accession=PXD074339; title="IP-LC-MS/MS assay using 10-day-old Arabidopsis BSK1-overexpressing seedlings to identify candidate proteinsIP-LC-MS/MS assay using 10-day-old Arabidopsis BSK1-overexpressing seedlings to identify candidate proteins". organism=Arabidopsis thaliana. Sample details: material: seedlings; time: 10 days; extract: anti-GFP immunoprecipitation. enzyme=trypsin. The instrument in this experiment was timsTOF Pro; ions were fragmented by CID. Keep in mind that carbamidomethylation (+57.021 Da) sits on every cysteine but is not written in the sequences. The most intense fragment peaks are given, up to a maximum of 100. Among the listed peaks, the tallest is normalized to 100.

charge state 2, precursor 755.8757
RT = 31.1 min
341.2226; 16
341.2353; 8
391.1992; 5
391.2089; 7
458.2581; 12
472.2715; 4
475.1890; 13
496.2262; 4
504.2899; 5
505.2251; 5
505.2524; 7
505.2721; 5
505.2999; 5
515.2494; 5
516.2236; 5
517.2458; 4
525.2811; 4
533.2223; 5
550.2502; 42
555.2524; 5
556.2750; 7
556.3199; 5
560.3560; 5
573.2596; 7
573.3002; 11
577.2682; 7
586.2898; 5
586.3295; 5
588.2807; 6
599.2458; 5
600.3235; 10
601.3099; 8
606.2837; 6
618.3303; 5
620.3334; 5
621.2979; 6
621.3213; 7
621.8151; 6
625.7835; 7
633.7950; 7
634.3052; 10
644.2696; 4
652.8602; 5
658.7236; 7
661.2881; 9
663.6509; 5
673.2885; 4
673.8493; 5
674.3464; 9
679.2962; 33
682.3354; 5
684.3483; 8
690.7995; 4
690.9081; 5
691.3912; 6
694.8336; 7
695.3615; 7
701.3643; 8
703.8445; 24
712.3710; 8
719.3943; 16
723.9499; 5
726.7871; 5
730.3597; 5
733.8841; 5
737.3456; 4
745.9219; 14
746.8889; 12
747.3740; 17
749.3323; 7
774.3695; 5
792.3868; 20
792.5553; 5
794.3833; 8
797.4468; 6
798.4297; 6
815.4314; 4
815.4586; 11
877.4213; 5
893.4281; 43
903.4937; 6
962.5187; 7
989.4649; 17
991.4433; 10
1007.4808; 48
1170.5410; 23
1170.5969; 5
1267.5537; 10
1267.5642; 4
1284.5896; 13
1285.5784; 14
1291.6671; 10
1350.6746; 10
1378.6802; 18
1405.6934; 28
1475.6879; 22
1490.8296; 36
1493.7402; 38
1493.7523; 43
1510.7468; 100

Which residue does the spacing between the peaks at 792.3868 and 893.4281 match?
Observed difference: 101.0413. Matching residue: threonine (T). Residue mass: 101.0477.

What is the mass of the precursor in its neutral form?
1509.737 Da, which is the difference m/z − 1.00728 multiplied by 2.

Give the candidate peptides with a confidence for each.
1. LLNYNTLEKSDNS | confident

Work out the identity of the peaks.
341.2226 = b3; 391.1992 = int LNY; 504.2899 = b4; 533.2223 = y5-NH3; 550.2502 = y5; 577.2682 = y10-NH3++; 600.3235 = b5-H2O; 601.3099 = b5-NH3; 618.3303 = b5; 633.7950 = y11-H2O++; 661.2881 = y6-H2O; 679.2962 = y6; 694.8336 = b12-NH3++; 701.3643 = b6-H2O; 719.3943 = b6; 746.8889 = p-H2O++; 747.3740 = p-NH3++; 774.3695 = y7-H2O; 792.3868 = y7; 815.4314 = b7-NH3; 893.4281 = y8; 989.4649 = y9-H2O; 1007.4808 = y9; 1170.5410 = y10; 1267.5537 = y11-NH3; 1284.5896 = y11; 1291.6671 = b11; 1405.6934 = b12; 1510.7468 = p

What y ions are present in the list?
y5, y6, y7, y8, y9, y10 and y11.